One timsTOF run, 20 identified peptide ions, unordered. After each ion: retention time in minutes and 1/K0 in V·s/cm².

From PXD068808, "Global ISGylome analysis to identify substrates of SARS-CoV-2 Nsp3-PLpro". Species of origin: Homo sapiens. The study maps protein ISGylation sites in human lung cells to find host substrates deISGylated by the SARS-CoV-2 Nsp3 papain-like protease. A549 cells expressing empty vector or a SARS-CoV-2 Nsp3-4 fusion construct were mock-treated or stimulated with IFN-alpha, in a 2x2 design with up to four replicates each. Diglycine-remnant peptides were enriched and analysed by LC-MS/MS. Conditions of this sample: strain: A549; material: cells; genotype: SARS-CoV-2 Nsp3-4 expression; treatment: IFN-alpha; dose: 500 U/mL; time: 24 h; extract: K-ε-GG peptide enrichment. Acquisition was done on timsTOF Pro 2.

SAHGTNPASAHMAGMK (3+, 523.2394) RT 18.1 min; 1/K0 = 0.807
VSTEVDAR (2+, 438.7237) RT 17.3 min; 1/K0 = 0.747
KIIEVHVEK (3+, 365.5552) RT 24.2 min; 1/K0 = 0.718
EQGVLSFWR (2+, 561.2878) RT 41.8 min; 1/K0 = 0.843
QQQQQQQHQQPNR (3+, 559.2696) RT 11.8 min; 1/K0 = 0.775
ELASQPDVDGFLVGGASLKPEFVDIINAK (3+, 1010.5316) RT 49.5 min; 1/K0 = 1.040
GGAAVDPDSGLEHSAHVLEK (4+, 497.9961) RT 28.0 min; 1/K0 = 0.774
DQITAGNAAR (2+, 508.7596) RT 17.8 min; 1/K0 = 0.801
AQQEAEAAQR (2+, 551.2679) RT 13.7 min; 1/K0 = 0.812
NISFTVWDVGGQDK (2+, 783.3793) RT 42.2 min; 1/K0 = 0.993
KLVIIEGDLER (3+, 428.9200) RT 32.1 min; 1/K0 = 0.737
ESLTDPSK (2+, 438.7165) RT 18.7 min; 1/K0 = 0.763
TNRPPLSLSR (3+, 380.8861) RT 24.3 min; 1/K0 = 0.736
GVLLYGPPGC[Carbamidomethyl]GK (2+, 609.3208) RT 32.6 min; 1/K0 = 0.890
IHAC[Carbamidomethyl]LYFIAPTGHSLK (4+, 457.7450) RT 35.0 min; 1/K0 = 0.784
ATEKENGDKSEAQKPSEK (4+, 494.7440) RT 11.7 min; 1/K0 = 0.802
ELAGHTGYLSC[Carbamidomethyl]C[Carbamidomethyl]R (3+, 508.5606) RT 23.9 min; 1/K0 = 0.775
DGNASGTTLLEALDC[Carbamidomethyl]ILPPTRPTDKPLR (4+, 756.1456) RT 49.4 min; 1/K0 = 0.921
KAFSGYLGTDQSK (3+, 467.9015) RT 25.3 min; 1/K0 = 0.733
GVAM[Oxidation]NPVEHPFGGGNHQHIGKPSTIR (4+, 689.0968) RT 23.8 min; 1/K0 = 0.876